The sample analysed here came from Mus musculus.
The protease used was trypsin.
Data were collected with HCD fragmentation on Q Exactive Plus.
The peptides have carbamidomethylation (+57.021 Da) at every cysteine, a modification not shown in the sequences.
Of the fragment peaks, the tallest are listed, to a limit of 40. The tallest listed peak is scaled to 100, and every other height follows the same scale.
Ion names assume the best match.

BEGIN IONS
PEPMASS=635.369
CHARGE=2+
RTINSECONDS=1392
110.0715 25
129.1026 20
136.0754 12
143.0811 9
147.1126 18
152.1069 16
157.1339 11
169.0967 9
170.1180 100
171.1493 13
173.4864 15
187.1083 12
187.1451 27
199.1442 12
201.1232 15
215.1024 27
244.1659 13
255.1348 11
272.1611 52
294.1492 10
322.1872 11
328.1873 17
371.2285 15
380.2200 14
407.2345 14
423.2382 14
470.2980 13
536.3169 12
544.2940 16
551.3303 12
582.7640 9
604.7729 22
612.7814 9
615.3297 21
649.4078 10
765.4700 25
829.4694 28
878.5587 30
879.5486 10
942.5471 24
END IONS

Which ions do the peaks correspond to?
110.0715 [imm. H] | 129.1026 [y1-H2O] | 147.1126 [y1] | 187.1083 [a2] | 215.1024 [b2] | 294.1492 [y2] | 322.1872 [int AHL] | 328.1873 [b3] | 407.2345 [y3] | 423.2382 [int K[hydroxyisobutyryl]AH] | 536.3169 [int LK[hydroxyisobutyryl]AH] | 544.2940 [y4] | 551.3303 [y5-CH4SO] | 615.3297 [y5] | 829.4694 [y6] | 942.5471 [y7]

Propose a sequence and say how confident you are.
VDILK[hydroxyisobutyryl]AHLM[Oxidation]K, probability 90%

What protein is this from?
Protein phosphatase 3 catalytic subunit alpha (Ppp3ca, P63328), residues 43 to 52.

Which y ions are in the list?
y1, y2, y3, y4, y5, y6 and y7.

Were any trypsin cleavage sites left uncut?
None.